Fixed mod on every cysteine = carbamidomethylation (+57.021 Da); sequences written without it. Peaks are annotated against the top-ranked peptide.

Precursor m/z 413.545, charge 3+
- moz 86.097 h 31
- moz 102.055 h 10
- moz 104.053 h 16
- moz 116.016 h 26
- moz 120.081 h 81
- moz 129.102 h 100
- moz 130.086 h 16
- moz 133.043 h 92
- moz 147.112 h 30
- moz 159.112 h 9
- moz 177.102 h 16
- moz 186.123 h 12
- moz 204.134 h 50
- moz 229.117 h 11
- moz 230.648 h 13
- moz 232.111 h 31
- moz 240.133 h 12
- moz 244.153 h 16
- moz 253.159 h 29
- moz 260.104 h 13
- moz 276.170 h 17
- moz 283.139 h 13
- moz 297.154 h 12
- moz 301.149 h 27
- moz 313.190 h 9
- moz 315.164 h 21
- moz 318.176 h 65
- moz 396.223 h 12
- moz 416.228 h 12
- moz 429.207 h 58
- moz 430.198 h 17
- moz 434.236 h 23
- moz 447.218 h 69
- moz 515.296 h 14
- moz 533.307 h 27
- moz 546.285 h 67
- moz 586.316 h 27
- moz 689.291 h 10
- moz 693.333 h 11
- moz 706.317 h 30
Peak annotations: 147.112 y1 | 204.134 y2 | 318.176 y3 | 447.218 y4 | 546.285 y5 | 706.317 y6 | 276.170 b2 | 434.236 b4 | 533.307 b5 | 693.333 b6 | 129.102 y1-H2O | 130.086 y1-NH3 | 186.123 y2-H2O | 301.149 y3-NH3 | 429.207 y4-H2O | 689.291 y6-NH3 | 416.228 b4-H2O | 515.296 b5-H2O | 229.117 VE internal | 232.111 VC-CO internal | 260.104 VC internal | 102.055 E immonium | 120.081 F immonium | 133.043 C(cam) immonium
First choice: FKGTVCVENGK (prob. 99%)
Modified residues: only the fixed ones
Share of listed intensity explained: 76%
Bonds covered: 8 of 10
Precursor neutral mass: 1237.613 Da
Order taken from the database: F1-K2, G3-T4

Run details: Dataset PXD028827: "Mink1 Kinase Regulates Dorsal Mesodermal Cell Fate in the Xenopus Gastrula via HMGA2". Source species: Xenopus tropicalis. Conditions of this sample: material: whole embryo lysate, soluble fraction; genotype: wild type; treatment: uninjected control; time: stage 11.5. Recorded on LTQ Orbitrap Elite.